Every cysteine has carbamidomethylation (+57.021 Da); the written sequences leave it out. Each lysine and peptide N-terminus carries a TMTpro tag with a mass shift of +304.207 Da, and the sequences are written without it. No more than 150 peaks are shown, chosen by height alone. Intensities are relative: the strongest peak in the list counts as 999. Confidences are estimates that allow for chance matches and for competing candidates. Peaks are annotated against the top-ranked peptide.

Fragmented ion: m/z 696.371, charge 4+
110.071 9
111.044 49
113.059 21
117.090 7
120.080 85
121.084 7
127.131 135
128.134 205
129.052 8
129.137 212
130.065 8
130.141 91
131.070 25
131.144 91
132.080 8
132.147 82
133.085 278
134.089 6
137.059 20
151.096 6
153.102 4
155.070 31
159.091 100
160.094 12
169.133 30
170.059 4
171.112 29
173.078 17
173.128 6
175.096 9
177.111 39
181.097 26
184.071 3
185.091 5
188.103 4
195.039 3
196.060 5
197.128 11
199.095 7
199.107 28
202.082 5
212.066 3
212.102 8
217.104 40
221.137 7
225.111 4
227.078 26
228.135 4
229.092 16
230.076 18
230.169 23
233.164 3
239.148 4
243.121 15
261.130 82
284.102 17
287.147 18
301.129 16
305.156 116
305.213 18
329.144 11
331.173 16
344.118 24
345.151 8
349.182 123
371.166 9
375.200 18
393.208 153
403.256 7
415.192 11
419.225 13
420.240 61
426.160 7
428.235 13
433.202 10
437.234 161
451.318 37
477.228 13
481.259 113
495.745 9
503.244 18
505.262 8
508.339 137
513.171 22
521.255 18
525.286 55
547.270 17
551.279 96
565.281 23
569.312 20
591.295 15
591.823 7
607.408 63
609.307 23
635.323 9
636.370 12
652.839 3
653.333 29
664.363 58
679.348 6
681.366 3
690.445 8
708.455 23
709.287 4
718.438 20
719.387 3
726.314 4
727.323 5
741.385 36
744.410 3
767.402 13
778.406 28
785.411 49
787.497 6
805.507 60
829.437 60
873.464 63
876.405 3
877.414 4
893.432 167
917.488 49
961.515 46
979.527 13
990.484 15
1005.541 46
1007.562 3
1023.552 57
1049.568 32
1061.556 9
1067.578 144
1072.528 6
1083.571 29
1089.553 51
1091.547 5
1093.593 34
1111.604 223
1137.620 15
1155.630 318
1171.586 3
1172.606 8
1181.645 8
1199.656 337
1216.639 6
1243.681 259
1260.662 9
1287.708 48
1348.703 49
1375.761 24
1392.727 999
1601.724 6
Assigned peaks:
m/z 120.08: imm F
m/z 121.08: imm F M+1
m/z 127.13: tag reporter
m/z 128.13: tag reporter
m/z 129.14: tag reporter
m/z 130.14: tag reporter
m/z 131.14: tag reporter
m/z 132.15: tag reporter
m/z 159.09: imm W
m/z 160.09: imm W M+1
m/z 305.21: tag ion
m/z 403.26: y5 2+
m/z 420.24: b1
m/z 451.32: y1
m/z 508.34: y2
m/z 551.28: b2
m/z 607.41: y3
m/z 636.37: a3
m/z 664.36: b3
m/z 690.45: y4-H2O
m/z 708.46: y4
m/z 778.41: b4
m/z 787.50: y5-H2O
m/z 805.51: y5
m/z 876.41: b5-NH3
m/z 877.41: b5-NH3 M+1
m/z 893.43: b5
m/z 990.48: b6
m/z 1061.56: a7
m/z 1072.53: b7-NH3
m/z 1089.55: b7
m/z 1601.72: b11-NH3
Rank 1: DMINDPVWNNDVFLPTVGK
Conf.: almost certain
Close rivals: none found
Modifications: only the fixed ones | Monoisotopic mass: 2781.4657 Da | Precursor neutral mass: 2781.455 Da | Order not fixed by the main ion series: W8-L14

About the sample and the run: The digestion used trypsin. The spectra were recorded on Orbitrap Exploris 480. The software merged each recognised isotope cluster into one peak at charge 1.